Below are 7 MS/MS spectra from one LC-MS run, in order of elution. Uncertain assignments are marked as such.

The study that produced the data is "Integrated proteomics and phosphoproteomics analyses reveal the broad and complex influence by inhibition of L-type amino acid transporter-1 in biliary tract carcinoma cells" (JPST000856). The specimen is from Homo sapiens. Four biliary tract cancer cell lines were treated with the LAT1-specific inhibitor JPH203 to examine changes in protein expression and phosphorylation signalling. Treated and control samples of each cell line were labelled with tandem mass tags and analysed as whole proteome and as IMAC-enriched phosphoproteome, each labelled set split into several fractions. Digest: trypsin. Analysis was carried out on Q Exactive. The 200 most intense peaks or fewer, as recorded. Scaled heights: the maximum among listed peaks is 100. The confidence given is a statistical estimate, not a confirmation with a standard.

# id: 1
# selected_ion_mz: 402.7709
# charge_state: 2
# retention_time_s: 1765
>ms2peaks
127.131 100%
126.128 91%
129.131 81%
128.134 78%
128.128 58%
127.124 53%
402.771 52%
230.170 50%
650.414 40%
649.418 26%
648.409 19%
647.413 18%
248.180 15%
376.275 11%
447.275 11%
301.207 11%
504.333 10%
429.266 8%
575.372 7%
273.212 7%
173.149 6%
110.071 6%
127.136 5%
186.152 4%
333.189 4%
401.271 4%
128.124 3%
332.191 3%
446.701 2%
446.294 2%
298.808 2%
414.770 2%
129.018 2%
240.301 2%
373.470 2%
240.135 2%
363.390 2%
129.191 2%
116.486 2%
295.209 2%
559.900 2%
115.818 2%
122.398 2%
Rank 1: unidentified
Precursor neutral mass: 803.527 Da

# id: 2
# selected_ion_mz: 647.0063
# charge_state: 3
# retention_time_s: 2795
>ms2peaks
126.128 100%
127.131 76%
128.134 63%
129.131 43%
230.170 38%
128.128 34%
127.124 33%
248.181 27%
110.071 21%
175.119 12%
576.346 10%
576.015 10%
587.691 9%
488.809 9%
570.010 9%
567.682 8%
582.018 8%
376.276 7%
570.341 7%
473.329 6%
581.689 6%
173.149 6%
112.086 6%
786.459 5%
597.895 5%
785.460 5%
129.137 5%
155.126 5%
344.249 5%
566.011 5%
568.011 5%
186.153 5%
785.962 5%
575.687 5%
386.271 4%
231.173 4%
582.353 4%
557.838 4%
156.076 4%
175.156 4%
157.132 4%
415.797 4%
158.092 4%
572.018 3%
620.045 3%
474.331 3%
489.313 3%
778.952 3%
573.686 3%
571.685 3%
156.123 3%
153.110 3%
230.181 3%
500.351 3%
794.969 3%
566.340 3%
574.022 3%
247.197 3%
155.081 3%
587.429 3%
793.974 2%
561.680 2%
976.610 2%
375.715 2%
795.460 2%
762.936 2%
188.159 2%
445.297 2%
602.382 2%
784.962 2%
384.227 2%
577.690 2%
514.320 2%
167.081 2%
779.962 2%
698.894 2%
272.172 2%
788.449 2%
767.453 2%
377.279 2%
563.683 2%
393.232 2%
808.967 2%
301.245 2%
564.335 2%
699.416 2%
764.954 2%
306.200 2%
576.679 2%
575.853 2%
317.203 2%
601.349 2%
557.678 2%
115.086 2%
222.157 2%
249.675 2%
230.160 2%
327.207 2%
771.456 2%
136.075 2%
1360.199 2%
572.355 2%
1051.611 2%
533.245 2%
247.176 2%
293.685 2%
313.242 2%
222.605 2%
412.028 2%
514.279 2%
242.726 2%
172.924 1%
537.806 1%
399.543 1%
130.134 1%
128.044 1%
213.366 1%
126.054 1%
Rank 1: not identified
Precursor neutral mass: 1937.997 Da

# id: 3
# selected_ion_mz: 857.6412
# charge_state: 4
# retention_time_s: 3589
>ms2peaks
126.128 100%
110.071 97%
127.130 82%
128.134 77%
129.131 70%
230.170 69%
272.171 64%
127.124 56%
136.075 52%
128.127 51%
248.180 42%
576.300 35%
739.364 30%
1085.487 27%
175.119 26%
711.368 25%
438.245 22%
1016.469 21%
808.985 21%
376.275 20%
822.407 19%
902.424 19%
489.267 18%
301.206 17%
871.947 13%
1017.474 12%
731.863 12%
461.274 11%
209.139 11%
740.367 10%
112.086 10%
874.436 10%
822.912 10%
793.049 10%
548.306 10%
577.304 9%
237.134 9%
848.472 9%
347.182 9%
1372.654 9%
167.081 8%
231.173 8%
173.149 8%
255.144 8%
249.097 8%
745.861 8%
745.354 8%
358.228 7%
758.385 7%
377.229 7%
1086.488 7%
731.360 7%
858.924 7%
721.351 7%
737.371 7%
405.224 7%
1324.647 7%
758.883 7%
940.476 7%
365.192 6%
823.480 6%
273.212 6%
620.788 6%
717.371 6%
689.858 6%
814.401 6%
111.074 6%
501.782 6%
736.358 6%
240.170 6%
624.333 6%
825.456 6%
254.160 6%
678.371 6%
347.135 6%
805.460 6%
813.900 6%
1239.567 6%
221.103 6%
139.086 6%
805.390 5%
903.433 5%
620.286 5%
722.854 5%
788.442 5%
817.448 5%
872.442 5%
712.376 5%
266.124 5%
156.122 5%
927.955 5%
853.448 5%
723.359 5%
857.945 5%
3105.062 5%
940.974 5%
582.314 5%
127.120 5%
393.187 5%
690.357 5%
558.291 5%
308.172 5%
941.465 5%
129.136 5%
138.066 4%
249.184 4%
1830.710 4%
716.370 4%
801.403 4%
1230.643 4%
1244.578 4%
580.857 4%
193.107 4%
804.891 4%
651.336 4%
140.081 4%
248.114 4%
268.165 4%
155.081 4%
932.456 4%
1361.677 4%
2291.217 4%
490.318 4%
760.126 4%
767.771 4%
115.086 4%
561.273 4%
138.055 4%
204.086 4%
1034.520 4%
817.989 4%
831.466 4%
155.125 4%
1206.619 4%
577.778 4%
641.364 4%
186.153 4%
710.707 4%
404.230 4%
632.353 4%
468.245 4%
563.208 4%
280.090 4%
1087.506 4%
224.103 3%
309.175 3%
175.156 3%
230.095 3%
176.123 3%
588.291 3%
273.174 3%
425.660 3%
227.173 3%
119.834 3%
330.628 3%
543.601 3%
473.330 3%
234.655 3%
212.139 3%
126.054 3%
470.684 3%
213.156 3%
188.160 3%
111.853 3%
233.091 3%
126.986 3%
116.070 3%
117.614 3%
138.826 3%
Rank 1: (tmt)-AGMSYYNS(ph)PGLHVQHMGTSHGITRPS(ph)PR
Match probability: 0.98
Calculated mass: 3426.5355 Da | Source protein: Coiled-coil domain-containing protein 6 (CCDC6, Q16204) | Precursor neutral mass: 3426.536 Da | Stretches of unproven order: S8-S26
Peak annotations: 175.12: y1; 272.17: y2; 301.21: b1; 358.23: b2; 489.27: b3; 576.30: b4; 739.36: b5; 902.42: b6; 1016.47: b7; 254.16: y2-H2O; 255.14: y2-NH3; 438.25: y4-H3PO4; 501.78: y9-H3PO4++; 624.33: y12-H3PO4++; 689.86: y13-H3PO4++; 758.39: y14-H3PO4++; 822.41: y15-H3PO4++; 871.95: y16-H3PO4++; 940.48: y17-H3PO4++; 558.29: b4-H2O; 721.35: b5-H2O; 1085.49: b8-H3PO4; 1239.57: b10-H3PO4; 745.35: b12-H3PO4++; 273.21: a1; 461.27: a3; 548.31: a4; 711.37: a5; 874.44: a6; 155.08: internal PG; 209.14: internal HV-CO; 237.13: internal HV; 266.12: internal QH; 268.17: internal PGL; 308.17: internal GLH; 365.19: internal HVQ; 405.22: internal PGLH; 632.35: internal PGLHVQ; 110.07: H immonium; 112.09: R-NH3 immonium; 136.08: Y immonium; 230.17: intact tag; 126.13: tag reporter; 127.12: tag reporter; 127.12: tag reporter; 127.13: tag reporter; 128.13: tag reporter; 128.13: tag reporter; 129.13: tag reporter; 129.14: tag reporter; 111.07: H immonium isotope; 176.12: y1 isotope; 231.17: intact tag isotope; 273.17: y2 isotope; 577.30: b4 isotope; 690.36: y13-H3PO4++ isotope; 712.38: a5 isotope; 740.37: b5 isotope; 745.86: b12-H3PO4++ isotope; 758.88: y14-H3PO4++ isotope; 822.91: y15-H3PO4++ isotope; 872.44: y16-H3PO4++ isotope; 903.43: b6 isotope; 940.97: y17-H3PO4++ isotope; 1017.47: b7 isotope; 1086.49: b8-H3PO4 isotope

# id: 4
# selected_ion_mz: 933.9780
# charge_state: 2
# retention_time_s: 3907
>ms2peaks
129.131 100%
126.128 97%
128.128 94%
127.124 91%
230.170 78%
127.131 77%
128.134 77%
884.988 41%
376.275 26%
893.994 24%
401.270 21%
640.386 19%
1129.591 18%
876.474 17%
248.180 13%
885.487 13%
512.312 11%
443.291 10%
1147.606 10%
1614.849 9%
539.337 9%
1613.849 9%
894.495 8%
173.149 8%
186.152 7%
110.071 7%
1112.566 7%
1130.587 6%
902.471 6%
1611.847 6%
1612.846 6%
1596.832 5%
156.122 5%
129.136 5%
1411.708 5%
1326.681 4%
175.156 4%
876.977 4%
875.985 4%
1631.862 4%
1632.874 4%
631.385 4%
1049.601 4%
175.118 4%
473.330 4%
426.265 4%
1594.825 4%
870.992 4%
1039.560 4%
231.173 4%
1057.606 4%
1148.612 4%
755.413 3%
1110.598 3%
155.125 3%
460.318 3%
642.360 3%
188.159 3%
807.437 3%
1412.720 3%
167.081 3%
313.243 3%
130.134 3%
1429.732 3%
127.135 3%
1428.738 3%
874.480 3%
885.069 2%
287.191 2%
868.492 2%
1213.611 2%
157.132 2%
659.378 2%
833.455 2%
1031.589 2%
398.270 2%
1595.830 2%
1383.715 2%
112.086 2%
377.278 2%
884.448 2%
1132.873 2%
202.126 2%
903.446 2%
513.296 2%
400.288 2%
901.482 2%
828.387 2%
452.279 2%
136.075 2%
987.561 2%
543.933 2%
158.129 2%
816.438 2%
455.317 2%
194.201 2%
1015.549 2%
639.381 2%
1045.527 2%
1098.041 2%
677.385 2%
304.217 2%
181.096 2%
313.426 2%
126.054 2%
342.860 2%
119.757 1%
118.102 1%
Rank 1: unassigned
Precursor neutral mass: 1865.941 Da

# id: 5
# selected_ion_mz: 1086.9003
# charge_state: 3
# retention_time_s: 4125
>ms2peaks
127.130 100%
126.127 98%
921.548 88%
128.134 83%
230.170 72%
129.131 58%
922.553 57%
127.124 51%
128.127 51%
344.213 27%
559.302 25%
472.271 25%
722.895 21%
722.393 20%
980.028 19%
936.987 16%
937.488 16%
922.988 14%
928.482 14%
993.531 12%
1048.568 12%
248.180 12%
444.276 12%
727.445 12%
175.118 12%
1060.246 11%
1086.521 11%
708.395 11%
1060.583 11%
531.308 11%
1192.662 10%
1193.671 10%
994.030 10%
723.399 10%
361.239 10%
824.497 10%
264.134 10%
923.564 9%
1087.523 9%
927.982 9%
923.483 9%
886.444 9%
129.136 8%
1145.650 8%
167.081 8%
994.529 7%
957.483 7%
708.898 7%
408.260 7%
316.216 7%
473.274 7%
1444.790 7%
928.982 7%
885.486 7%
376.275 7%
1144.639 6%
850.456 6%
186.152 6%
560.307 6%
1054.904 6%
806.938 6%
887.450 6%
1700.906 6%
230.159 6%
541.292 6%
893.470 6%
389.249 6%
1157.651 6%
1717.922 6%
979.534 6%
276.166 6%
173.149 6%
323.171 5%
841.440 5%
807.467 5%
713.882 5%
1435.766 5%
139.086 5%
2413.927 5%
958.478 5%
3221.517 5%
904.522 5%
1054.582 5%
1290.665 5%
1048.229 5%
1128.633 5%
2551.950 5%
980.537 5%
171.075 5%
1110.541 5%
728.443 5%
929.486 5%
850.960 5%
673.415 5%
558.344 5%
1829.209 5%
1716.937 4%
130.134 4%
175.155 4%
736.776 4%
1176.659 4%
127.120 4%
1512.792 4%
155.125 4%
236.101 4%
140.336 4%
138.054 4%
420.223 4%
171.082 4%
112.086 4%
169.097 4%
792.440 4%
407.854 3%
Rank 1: no confident match
Precursor neutral mass: 3257.679 Da

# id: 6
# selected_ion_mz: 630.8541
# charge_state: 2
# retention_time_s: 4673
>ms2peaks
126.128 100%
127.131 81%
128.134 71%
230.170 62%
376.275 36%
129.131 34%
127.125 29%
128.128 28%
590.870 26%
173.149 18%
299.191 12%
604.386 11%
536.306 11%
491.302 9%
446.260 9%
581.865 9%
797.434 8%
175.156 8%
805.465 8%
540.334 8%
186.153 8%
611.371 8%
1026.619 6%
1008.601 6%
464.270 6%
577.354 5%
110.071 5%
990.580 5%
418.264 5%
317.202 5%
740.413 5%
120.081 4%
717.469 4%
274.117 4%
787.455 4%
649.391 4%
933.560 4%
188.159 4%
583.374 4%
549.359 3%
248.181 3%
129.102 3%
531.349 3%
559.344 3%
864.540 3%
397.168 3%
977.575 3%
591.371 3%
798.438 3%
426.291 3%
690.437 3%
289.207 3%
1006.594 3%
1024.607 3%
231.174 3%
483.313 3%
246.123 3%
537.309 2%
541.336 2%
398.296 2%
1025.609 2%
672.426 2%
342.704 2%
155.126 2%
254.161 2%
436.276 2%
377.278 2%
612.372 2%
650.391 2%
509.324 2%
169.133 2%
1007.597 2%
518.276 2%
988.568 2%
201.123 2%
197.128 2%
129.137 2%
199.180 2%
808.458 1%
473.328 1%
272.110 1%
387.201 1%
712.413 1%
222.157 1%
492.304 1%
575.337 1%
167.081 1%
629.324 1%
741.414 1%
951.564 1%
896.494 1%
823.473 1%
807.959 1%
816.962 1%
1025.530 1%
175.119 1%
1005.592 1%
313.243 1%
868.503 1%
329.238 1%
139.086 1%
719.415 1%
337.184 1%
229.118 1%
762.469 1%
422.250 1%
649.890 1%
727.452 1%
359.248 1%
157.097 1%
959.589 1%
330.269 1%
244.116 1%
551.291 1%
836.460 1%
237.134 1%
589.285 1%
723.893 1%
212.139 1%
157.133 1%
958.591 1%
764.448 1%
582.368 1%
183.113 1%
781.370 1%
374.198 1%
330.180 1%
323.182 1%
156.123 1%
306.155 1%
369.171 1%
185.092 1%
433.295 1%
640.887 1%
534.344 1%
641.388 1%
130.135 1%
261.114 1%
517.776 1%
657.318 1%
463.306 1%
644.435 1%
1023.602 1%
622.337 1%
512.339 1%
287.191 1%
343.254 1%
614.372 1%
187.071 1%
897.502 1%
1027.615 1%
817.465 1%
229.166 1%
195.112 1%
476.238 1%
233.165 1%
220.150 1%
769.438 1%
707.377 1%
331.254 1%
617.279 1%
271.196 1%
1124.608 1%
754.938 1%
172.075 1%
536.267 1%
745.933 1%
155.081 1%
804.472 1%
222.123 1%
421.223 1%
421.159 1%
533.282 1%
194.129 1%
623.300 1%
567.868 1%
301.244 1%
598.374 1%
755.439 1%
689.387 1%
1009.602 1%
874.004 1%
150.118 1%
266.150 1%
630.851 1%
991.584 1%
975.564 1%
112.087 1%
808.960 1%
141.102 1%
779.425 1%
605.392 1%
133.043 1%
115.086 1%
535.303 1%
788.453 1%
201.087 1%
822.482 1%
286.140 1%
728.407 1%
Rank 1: (ac)-SVLNNSEVK(tmt)
Match probability: 0.30
Precursor neutral mass: 1259.694 Da
Peak annotations: 376.28: y1; 604.39: y3; 805.47: y5; 229.12: b2; 657.32: b6; 359.25: y1-NH3; 787.46: y5-H2O; 201.12: a2; 629.32: a6; 622.34: precursor-NH3++; 630.85: precursor++; 230.17: intact tag; 126.13: tag reporter; 127.13: tag reporter; 127.13: tag reporter; 128.13: tag reporter; 128.13: tag reporter; 129.13: tag reporter; 129.14: tag reporter; 130.14: tag reporter; 231.17: intact tag isotope; 377.28: y1 isotope; 605.39: y3 isotope; 788.45: y5-H2O isotope

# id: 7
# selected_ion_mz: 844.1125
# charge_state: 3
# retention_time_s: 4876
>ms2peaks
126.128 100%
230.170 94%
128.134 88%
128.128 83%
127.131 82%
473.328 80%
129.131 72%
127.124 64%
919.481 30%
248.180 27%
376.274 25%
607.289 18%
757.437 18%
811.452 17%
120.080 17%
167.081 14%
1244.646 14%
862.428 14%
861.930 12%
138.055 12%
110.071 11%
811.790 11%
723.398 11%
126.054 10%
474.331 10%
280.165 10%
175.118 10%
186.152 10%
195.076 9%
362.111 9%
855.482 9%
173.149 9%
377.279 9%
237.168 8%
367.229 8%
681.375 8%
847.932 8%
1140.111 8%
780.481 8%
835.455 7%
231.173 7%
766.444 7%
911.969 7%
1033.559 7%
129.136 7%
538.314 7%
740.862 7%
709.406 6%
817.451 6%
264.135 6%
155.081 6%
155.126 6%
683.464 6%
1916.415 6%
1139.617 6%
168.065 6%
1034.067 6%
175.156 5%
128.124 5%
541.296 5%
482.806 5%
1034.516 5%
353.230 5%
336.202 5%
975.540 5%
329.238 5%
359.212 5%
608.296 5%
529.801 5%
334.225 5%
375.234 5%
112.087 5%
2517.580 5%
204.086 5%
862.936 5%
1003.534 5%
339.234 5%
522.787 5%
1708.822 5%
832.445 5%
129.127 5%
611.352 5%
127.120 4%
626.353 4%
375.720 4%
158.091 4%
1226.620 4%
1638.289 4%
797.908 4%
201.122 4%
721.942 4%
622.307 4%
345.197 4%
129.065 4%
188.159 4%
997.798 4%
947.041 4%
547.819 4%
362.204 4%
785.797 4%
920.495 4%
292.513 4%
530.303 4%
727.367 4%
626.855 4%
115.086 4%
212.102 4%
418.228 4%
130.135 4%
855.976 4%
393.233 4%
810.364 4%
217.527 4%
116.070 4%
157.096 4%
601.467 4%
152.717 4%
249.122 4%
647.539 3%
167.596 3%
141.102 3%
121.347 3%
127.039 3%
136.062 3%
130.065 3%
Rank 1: not identified
Precursor neutral mass: 2529.316 Da